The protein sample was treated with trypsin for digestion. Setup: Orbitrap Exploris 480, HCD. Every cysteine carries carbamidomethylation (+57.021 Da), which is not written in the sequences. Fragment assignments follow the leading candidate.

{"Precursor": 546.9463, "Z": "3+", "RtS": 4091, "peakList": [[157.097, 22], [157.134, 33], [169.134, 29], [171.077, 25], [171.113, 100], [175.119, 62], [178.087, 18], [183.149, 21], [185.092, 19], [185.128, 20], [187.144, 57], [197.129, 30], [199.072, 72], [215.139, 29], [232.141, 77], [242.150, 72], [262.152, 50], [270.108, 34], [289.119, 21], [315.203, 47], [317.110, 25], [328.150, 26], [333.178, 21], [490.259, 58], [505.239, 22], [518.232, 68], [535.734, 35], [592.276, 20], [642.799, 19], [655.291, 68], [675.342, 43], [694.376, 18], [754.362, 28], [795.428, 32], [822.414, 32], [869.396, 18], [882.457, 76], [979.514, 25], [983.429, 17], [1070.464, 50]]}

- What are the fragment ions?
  {"y1 +R": 175.119, "y2 +G": 232.141, "y5 +GND": 518.232, "y6 +H": 655.291, "y6++": 328.150, "y7 +V": 754.362, "y9 +ND": 983.429, "y10 +S": 1070.464, "y10++": 535.734, "y11++ +L": 592.276, "y12++ +T": 642.799, "b2 +GL": 171.113, "b3 +A": 242.150, "int. LA-CO": 157.134, "int. LA": 185.128, "int. LT-CO": 187.144, "int. LT-H2O": 197.129, "int. LT": 215.139, "int. SND": 317.110}

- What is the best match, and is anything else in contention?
  1) GLALTLSNDVHGNDGR, probability 99%